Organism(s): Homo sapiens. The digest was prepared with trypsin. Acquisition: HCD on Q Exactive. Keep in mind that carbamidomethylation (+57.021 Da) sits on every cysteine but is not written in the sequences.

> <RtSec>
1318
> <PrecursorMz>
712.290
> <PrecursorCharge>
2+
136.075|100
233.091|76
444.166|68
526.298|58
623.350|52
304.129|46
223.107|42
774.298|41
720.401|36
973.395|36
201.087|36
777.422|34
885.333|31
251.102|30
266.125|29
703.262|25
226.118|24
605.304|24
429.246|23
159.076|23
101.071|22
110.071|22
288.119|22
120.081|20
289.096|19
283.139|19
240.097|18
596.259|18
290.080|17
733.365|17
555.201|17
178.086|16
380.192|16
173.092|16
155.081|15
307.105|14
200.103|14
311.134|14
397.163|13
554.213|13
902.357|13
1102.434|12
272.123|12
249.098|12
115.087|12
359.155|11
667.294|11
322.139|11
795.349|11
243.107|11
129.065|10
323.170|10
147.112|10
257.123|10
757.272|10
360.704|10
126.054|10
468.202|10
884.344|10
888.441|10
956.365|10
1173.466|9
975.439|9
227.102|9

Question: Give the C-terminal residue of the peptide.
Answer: C, that is, cysteine.

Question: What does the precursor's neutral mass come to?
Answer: The value is 1422.565 Da, the product of (m/z − 1.00728) and 2.

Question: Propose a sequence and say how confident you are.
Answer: YSAEAQAMQHQC
P(correct): 0.99

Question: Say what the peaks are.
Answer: 136.075 -> imm. Y | 233.091 -> b2-H2O | 444.166 -> y3 | 304.129 -> b3-H2O | 223.107 -> a2 | 774.298 -> y6 | 973.395 -> y8 | 201.087 -> internal-AE | 885.333 -> y7-NH3 | 251.102 -> b2 | 266.125 -> internal-QH | 703.262 -> y5 | 159.076 -> internal-SA | 101.071 -> imm. Q | 110.071 -> imm. H | 288.119 -> internal-SAE | 289.096 -> y2-H2O | 290.080 -> y2-NH3 | 555.201 -> y4-NH3 | 173.092 -> internal-AE-CO | 307.105 -> y2 | 200.103 -> internal-AQ | 397.163 -> internal-MQH | 554.213 -> y4-H2O | 902.357 -> y7 | 1102.434 -> y9 | 272.123 -> internal-AEA | 359.155 -> internal-SAEA | 322.139 -> b3 | 757.272 -> y6-NH3 | 468.202 -> internal-AMQH | 956.365 -> y8-NH3 | 1173.466 -> y10